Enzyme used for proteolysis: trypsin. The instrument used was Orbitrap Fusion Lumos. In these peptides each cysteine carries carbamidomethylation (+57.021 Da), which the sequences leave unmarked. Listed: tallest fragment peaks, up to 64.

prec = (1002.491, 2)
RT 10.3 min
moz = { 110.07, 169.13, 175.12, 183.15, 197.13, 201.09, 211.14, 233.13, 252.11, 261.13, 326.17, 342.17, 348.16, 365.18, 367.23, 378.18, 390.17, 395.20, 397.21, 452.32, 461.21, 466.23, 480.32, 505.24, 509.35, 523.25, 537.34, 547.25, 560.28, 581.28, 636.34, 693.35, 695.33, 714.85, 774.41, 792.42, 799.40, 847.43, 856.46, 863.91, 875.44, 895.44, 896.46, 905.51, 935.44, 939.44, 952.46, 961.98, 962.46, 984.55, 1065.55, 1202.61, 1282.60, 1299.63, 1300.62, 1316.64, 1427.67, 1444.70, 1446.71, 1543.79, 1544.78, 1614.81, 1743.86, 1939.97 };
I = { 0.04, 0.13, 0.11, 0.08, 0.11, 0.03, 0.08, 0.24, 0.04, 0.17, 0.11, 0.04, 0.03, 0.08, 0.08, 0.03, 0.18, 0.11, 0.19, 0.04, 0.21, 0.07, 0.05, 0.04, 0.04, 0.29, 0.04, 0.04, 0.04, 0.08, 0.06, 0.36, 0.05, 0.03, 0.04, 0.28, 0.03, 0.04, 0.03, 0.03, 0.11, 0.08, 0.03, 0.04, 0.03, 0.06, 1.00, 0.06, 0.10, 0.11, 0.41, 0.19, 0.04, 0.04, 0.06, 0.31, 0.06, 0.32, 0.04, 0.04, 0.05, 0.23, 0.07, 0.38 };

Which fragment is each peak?
mz,ion
952.46,y8
1065.55,y9
1444.70,y12
1316.64,y11
233.13,a2
1614.81,y14
461.21,b4
397.21,b4-CH4SO
1202.61,y10
390.17,b3
261.13,b2
326.17,b3-CH4SO
175.12,y1
395.20,y3
875.44,b8-CH4SO
197.13,b2-CH4SO
895.44,y7
581.28,y4
1743.86,y15
939.44,b8
1427.67,y12-NH3
695.33,y5
110.07,Imm-H
1543.79,y13
252.11,internal NH
1299.63,y11-NH3
560.28,b5
201.09,internal EA
935.44,y8-NH3
863.91,y15-NH3²⁺
378.18,y3-NH3
799.40,y14-NH3²⁺

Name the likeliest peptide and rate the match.
M[+15.9949]IEAVQNHIGSLNWGYR [high]

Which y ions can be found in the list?
y1, y3, y4, y5, y7, y8, y9, y10, y11, y12, y13, y14 and y15.

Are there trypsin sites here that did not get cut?
Missed cleavages: none.